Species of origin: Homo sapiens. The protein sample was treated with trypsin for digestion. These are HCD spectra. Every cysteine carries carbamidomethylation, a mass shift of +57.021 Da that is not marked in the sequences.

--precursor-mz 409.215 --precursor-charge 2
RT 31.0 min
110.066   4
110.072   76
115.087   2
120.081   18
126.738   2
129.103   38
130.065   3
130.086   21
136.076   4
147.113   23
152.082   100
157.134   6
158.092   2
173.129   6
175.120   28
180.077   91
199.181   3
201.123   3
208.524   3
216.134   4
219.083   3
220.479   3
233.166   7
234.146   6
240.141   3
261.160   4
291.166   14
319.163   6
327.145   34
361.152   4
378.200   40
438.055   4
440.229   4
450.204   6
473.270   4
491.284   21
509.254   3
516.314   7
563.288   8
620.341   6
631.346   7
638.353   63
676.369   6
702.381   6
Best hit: [+42.0106]-HFLSGSK
Est. probability: 99%
Competing matches: n/a
Explained intensity: 83% | Backbone bonds with an ion: 6 of 6 | Measured neutral mass: 816.415 Da
Peak labels: 110.072 -> immonium H | 120.081 -> immonium F | 129.103 -> y1-H2O | 130.086 -> y1-NH3 | 147.113 -> y1 | 152.082 -> a1 | 173.129 -> int LS-CO | 180.077 -> b1 | 201.123 -> int LS | 216.134 -> y2-H2O | 233.166 -> int FL-CO | 234.146 -> y2 | 261.160 -> int FL | 291.166 -> y3 | 327.145 -> b2 | 378.200 -> y4 | 440.229 -> b3 | 473.270 -> y5-H2O | 491.284 -> y5 | 509.254 -> b4-H2O | 620.341 -> y6-H2O | 638.353 -> y6